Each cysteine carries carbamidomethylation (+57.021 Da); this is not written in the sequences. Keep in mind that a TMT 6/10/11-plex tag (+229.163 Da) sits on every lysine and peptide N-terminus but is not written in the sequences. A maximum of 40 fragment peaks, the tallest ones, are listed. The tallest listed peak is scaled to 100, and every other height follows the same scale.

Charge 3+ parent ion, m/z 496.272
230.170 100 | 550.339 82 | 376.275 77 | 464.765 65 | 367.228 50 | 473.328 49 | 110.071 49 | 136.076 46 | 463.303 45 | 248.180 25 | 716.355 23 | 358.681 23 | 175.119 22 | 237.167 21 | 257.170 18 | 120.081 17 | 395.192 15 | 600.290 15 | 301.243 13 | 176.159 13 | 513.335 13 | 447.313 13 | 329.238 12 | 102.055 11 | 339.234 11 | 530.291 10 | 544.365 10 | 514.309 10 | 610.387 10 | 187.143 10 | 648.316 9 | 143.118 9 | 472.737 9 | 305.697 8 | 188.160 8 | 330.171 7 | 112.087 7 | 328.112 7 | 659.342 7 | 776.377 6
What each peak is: {"376.28": "y1", "513.34": "y2", "257.17": "y2++", "610.39": "y3", "305.70": "y3++", "648.32": "b3", "776.38": "b4", "102.06": "immonium E", "110.07": "immonium H", "230.17": "whole tag"}
Top candidate: W(ox)SEQTPHK (prob. 60%)

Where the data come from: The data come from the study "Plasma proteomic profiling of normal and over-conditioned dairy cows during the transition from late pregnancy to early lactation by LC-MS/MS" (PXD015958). Species of origin: Bos taurus. Experimental condition: strain: Holstein; material: blood plasma. Cleavage enzyme: trypsin. Run on Q Exactive Plus.